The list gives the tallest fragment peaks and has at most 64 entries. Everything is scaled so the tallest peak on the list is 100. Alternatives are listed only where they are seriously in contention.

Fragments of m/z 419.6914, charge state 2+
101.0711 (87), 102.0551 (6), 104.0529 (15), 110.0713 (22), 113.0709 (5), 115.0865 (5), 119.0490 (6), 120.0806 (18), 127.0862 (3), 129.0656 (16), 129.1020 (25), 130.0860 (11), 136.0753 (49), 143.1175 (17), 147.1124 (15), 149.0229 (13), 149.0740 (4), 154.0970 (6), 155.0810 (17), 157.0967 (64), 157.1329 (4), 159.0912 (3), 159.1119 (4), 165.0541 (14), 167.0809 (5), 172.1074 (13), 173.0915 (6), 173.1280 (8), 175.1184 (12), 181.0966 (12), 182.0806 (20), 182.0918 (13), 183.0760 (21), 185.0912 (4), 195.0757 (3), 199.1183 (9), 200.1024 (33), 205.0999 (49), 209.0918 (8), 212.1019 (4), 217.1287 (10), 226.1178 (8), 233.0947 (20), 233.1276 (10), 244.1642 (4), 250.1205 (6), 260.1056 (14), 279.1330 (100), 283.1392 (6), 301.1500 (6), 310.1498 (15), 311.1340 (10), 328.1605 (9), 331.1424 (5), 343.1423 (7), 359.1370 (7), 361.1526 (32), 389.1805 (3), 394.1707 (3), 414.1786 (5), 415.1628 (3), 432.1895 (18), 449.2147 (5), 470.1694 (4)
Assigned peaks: 182.08 y1 +Y, 279.13 y2 +P, 233.09 b2 +TM, 361.15 b3 +Q, 432.19 b4 +A, 389.18 y3-H2O, 343.14 b3-H2O, 414.18 b4-H2O, 415.16 b4-NH3, 205.10 a2, 328.16 int. QAQ, 331.14 int. MQA, 101.07 imm. Q, 104.05 imm. M, 136.08 imm. Y
Candidate: TMQAQPY
Match confidence: 95%
Chemical formula: C36H55N9O12S; Mass error: -1.0 ppm; Cleavages seen: 5 of 6; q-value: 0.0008; Protein: Complement C3 (C3, P01026); Protein positions: 439-445; Protein's organism: Rattus norvegicus; Peptide ends: one end was not made by the enzyme

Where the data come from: Sample species: Rattus norvegicus. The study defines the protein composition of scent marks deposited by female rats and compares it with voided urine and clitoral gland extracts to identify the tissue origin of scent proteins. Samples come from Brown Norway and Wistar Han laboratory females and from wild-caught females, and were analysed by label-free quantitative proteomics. The sample: method: nanoLC-MS/MS, data-dependent acquisition, label-free. Digestion enzyme: trypsin.